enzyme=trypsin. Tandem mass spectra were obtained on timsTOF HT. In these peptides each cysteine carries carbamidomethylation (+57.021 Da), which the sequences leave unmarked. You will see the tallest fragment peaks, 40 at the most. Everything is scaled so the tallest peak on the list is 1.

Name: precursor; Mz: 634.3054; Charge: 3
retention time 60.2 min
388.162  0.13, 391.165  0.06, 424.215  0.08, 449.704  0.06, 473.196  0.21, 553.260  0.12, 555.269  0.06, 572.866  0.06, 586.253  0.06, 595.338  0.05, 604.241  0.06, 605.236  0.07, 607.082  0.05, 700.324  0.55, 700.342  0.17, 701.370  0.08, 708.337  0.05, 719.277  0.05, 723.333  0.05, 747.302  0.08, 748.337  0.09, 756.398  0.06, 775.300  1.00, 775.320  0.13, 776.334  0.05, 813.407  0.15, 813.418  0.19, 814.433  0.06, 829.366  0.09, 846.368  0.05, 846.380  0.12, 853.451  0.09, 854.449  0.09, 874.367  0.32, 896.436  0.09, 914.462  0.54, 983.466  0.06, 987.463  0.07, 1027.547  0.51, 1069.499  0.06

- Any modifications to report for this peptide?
  Nope.

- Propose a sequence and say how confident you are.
  HFMGMNGVLTLFENYK
Probability: 99%
Close rivals: -

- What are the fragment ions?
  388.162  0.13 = b(7)^2, 391.165  0.06 = ?, 424.215  0.08 = y(3), 449.704  0.06 = ?, 473.196  0.21 = b(4), 553.260  0.12 = y(4), 555.269  0.06 = ?, 572.866  0.06 = ?, 586.253  0.06 = ?, 595.338  0.05 = ?, 604.241  0.06 = b(5), 605.236  0.07 = ?, 607.082  0.05 = ?, 700.324  0.55 = y(5), 700.342  0.17 = ?, 701.370  0.08 = ?, 708.337  0.05 = ?, 719.277  0.05 = ?, 723.333  0.05 = ?, 747.302  0.08 = a(7), 748.337  0.09 = ?, 756.398  0.06 = ?, 775.300  1.00 = b(7), 775.320  0.13 = ?, 776.334  0.05 = ?, 813.407  0.15 = ?, 813.418  0.19 = y(6), 814.433  0.06 = ?, 829.366  0.09 = ?, 846.368  0.05 = ?, 846.380  0.12 = a(8), 853.451  0.09 = ?, 854.449  0.09 = ?, 874.367  0.32 = b(8), 896.436  0.09 = y(7)-H2O, 914.462  0.54 = y(7), 983.466  0.06 = ?, 987.463  0.07 = b(9), 1027.547  0.51 = y(8), 1069.499  0.06 = ?

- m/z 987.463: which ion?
  At m/z 987.463 the ion is b(9), which denotes the first 9 residues (HFMGMNGVL), charge 1+.

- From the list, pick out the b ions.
  b4, b5, b7, b8 and b9.

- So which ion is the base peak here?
  The signal at m/z 775.300 corresponds to b(7), namely the first 7 residues (HFMGMNG), charge 1+.